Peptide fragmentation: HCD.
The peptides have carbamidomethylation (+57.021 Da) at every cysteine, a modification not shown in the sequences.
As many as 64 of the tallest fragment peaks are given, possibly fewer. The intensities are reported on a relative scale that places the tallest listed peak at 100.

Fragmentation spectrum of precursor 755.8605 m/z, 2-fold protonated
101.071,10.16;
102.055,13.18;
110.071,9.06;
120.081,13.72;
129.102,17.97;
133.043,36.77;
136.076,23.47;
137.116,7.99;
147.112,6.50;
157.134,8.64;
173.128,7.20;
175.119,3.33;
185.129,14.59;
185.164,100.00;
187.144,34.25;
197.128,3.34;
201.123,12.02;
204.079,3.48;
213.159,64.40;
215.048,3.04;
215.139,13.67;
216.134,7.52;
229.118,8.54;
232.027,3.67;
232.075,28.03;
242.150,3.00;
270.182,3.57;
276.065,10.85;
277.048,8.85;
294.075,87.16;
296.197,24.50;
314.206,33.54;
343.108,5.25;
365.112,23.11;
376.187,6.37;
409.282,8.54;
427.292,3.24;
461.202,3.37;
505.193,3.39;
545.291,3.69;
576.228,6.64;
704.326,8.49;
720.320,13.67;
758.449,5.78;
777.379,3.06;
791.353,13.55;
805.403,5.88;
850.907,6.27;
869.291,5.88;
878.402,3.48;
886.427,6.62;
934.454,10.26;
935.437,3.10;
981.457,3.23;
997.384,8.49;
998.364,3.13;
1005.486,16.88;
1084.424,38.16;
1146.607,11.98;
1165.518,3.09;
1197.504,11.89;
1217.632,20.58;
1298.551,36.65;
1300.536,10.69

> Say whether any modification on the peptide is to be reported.
No, none.

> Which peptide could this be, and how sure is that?
LVTISKDPYEACD
Est. probability: 0.99

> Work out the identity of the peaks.
102.06: Imm-E; 133.04: Imm-C(cam); 136.08: Imm-Y; 173.13: internal-VT-CO; 185.16: a2; 187.14: internal-TI-CO; 197.13: internal-TI-H2O; 201.12: internal-VT; 204.08: internal-AC-CO; 213.16: b2; 215.14: internal-TI; 216.13: internal-SK; 232.08: internal-AC; 276.07: y2-H2O; 294.08: y2; 296.20: b3-H2O; 314.21: b3; 365.11: y3; 409.28: b4-H2O; 427.29: b4; 461.20: internal-PYEA; 505.19: internal-DPYE; 869.29: y7; 997.38: y8; 1084.42: y9; 1146.61: b10; 1197.50: y10; 1217.63: b11; 1298.55: y11

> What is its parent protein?
UDP-glucose 6-dehydrogenase (UGDH, O60701), residues 394 to 406.

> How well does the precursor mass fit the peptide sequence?
The deviation from the calculated m/z of 755.8583 is +2.9 ppm.

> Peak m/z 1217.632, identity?
That peak, m/z 1217.632, is b11: the first 11 residues (LVTISKDPYEA), charge 1+.

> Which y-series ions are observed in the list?
y2, y3, y7, y8, y9, y10 and y11.